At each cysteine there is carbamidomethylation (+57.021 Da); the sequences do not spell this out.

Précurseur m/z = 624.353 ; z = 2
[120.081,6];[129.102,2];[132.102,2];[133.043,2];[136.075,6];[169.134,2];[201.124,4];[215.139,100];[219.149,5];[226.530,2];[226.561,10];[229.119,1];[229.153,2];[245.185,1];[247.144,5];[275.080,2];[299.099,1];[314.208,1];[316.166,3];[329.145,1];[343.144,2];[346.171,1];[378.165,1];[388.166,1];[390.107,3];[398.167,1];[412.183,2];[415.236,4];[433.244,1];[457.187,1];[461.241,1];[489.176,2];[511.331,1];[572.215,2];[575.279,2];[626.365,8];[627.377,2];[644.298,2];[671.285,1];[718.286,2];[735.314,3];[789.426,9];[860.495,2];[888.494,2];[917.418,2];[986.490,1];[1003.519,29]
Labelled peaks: 132.10 [y1] | 136.08 [imm Y] | 245.19 [y2] | 378.17 [int(DYV)] | 511.33 [b4] | 626.37 [b5] | 789.43 [b6] | 860.50 [a7] | 888.49 [b7] | 986.49 [b8-NH3] | 1003.52 [b8]
Top hit: RLQLDYVDIL (very high, 99%)
PTMs: none | Formula: C57H94N14O17 | Matched intensity: 25% | Bond coverage: 6 of 9 | Organism: Fervidobacterium pennivorans | Neutral mass: 1246.691 Da | Stretches of unproven order: R1-L4

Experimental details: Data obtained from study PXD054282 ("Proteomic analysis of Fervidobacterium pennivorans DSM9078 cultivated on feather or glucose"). The sample was sourced from Fervidobacterium pennivorans DSM 9078. The study asks which enzymes the thermophilic anaerobe Fervidobacterium pennivorans DSM 9078 uses to degrade chicken feather keratin. Cells were grown with feather or glucose as the sole carbon source, and both the cellular proteome and the exoproteome were analysed by label-free shotgun proteomics. Proteins were proteolysed with trypsin. Analysis was carried out on Orbitrap Exploris 480.